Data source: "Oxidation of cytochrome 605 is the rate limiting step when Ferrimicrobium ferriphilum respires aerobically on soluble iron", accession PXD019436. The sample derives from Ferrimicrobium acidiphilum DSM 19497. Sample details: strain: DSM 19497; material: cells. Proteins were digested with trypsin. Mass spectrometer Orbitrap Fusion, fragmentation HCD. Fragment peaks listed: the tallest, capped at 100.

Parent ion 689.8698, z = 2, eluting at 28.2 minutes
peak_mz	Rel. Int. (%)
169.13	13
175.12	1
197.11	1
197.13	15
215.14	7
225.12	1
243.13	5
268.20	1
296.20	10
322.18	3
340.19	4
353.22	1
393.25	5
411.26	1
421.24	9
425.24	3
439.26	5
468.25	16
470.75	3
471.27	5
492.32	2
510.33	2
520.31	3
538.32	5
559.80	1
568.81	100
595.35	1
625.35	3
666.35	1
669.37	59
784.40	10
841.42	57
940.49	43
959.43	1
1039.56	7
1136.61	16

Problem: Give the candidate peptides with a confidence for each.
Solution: ELPVVGDPTPQAR (0.99)

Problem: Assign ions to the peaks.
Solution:
- int PV-CO, 169.13
- y1, 175.12
- int PV, 197.13
- a2, 215.14
- b2-H2O, 225.12
- b2, 243.13
- int PVV, 296.20
- b3-H2O, 322.18
- b3, 340.19
- int PVVG, 353.22
- a4, 411.26
- b4-H2O, 421.24
- b4, 439.26
- int PVVGD, 468.25
- y9^2, 470.75
- y4, 471.27
- a5, 510.33
- b5-H2O, 520.31
- b5, 538.32
- y11-H2O^2, 559.80
- y11^2, 568.81
- b6, 595.35
- y12^2, 625.35
- y6, 669.37
- y7, 784.40
- y8, 841.42
- y9, 940.49
- y10, 1039.56
- y11, 1136.61

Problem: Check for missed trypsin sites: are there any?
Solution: Count: 0.

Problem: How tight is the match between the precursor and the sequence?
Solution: Theoretical m/z = 689.8699, thus error = -0.1 ppm.